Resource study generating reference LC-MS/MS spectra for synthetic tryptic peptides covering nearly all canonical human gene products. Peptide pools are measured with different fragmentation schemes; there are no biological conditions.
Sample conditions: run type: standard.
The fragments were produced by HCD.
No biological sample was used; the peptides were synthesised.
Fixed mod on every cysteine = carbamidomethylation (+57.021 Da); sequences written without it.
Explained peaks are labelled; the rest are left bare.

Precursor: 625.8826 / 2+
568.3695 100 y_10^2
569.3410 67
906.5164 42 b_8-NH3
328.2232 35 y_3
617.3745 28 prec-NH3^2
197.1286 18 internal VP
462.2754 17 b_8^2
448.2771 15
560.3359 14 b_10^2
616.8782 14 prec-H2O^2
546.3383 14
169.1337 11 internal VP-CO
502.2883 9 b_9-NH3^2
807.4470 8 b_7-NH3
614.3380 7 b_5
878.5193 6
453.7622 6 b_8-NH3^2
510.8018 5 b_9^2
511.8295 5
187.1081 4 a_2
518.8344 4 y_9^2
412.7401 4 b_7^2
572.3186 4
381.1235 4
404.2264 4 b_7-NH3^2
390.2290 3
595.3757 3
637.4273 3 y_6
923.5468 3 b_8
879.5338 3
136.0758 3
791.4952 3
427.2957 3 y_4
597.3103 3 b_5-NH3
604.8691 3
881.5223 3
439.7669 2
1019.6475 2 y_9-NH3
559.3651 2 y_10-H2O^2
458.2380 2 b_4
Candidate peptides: {"DVSRRPLVPVL": "99%"}
Modified residues: none
Chemical formula: C56H99N17O15
Calculated monoisotopic mass: 1249.7507 Da
Share of listed intensity explained: 72%
Bonds covered: 8 of 10